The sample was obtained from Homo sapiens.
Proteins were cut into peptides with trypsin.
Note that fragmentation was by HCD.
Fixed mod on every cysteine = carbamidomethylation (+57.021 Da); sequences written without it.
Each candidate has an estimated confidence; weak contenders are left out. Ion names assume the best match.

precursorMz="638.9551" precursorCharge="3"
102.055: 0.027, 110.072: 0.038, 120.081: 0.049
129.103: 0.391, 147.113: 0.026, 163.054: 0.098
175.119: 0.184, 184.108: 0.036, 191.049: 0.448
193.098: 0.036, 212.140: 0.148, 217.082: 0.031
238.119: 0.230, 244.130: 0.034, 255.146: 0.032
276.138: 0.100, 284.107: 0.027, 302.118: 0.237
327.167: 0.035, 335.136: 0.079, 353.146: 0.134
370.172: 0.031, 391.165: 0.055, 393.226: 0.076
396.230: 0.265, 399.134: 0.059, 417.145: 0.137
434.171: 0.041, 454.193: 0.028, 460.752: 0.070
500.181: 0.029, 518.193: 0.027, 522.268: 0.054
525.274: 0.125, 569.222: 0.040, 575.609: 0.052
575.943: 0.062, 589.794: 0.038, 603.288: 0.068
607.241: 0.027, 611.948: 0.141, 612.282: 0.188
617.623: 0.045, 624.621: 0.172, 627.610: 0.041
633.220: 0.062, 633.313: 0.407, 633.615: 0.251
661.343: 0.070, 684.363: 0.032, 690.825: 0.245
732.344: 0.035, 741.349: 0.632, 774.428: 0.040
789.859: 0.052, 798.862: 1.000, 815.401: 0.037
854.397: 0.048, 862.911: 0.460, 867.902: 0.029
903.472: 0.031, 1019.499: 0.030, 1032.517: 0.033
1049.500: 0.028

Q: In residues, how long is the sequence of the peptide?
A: It has 15 residues.

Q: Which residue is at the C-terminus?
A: That is arginine (R).

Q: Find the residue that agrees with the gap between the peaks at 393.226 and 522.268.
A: They sit 129.042 apart, and that matches glutamate (E) (residue mass 129.043).

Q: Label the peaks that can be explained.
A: 175.119: y1 +R; 393.226: y3 +AF; 522.268: y4 +E; 396.230: y6^2+ +IR; 460.752: y7^2+ +E; 525.274: y8^2+ +E; 589.794: y9^2+ +E; 633.313: y10^2+ +S; 690.825: y11^2+ +D; 741.349: y12^2+ +T; 798.862: y13^2+ +D; 862.911: y14^2+ +K; 575.609: y14^3+; 191.049: b1 +[+43.0058]-M[+15.9949]; 434.171: b3 +KD; 661.343: y5-NH3; 774.428: y6-NH3; 903.472: y7-NH3; 1032.517: y8-NH3; 732.344: y12-H2O^2+; 789.859: y13-H2O^2+; 854.397: y14-NH3^2+; 255.146: b2-CH4SO; 302.118: b2-NH3; 370.172: b3-CH4SO; 417.145: b3-NH3; 518.193: b4-NH3; 633.220: b5-NH3; 163.054: a1; 617.623: p-CH4SO^3+; 217.082: int(DT); 244.130: int(KD); 102.055: Imm-E; 120.081: Imm-F; 575.943: y14^3+ M+1

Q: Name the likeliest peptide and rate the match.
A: {"[+43.0058]-M[+15.9949]KDTDSEEEIREAFR": 0.99}